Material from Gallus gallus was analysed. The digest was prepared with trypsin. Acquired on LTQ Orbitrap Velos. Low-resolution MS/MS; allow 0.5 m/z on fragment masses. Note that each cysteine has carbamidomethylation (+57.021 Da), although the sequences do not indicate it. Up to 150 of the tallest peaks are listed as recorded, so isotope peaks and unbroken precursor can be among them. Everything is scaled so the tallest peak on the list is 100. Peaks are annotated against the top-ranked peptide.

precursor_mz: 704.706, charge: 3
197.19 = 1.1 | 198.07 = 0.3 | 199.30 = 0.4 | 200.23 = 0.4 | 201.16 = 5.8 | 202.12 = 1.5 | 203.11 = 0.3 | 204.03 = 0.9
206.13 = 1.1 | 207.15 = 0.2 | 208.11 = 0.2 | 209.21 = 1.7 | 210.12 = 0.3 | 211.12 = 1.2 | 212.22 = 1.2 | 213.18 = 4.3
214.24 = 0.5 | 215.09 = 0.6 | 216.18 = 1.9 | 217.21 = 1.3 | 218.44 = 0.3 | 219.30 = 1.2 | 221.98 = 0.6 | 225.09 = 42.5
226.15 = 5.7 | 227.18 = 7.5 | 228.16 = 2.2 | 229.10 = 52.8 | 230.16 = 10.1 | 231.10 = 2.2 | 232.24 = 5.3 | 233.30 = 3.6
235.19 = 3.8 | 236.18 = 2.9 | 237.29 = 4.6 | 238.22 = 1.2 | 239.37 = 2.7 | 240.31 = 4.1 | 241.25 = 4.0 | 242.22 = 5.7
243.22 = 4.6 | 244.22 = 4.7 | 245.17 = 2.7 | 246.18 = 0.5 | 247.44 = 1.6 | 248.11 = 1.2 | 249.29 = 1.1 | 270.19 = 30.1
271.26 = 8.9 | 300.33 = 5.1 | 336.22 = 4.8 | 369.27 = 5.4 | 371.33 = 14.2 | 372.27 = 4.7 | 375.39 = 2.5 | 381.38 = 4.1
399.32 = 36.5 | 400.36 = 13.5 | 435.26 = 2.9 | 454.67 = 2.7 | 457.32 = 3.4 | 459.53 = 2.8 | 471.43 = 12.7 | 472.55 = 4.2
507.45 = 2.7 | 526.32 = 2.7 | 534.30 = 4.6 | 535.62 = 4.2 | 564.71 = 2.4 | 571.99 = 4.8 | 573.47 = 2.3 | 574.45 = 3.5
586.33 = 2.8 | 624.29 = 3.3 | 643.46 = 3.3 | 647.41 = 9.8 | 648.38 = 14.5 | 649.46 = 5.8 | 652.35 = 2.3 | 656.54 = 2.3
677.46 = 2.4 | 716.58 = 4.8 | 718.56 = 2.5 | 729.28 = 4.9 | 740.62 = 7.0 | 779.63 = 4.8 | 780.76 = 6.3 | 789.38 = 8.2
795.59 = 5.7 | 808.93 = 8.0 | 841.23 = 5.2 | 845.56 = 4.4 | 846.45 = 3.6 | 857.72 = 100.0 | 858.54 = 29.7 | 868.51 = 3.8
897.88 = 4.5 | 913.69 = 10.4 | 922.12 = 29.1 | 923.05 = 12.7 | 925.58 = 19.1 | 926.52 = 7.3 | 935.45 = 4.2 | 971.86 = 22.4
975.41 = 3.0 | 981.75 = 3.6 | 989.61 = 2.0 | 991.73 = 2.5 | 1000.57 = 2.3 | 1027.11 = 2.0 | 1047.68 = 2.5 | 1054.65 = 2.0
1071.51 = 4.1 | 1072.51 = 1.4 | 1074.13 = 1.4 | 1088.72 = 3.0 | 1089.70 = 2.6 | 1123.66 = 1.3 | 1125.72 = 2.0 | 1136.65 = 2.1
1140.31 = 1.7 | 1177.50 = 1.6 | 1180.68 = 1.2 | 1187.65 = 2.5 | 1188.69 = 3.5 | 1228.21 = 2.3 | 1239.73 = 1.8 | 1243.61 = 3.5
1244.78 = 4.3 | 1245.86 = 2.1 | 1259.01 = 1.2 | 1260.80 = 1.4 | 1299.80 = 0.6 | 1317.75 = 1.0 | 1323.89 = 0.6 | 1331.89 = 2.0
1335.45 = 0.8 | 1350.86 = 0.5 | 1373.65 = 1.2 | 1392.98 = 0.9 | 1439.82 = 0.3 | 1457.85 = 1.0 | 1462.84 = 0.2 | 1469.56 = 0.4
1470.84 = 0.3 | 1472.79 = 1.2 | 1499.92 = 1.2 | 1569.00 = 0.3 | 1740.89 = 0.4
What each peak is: 471.43 y4, 586.33 y5 +D, 925.58 y8 +PIE, 808.93 y14^2, 857.72 y15^2 +P, 922.12 y16^2 +E, 971.86 y17^2 +V, 648.38 y17^3, 270.19 b3 +GLV, 399.32 b4 +E, 656.54 b6 +PC, 989.61 b9 +GFE, 1088.72 b10 +V, 1187.65 b11 +V, 242.22 a3, 371.33 a4, 400.36 b4 isotope, 472.55 y4 isotope, 926.52 y8 isotope, 1089.70 b10 isotope
Peptide: GLVEPCGFEVVPIEDPVKK
Posterior probability: 99%
Modified residues: only the fixed ones; Molecular formula: C96H154N22O29S; Intensity explained: 40%; Protein: pre-rRNA 2'-O-ribose RNA methyltransferase FTSJ3 (FTSJ3, Q5ZKM1); Position in protein: 628-646; Species: Gallus gallus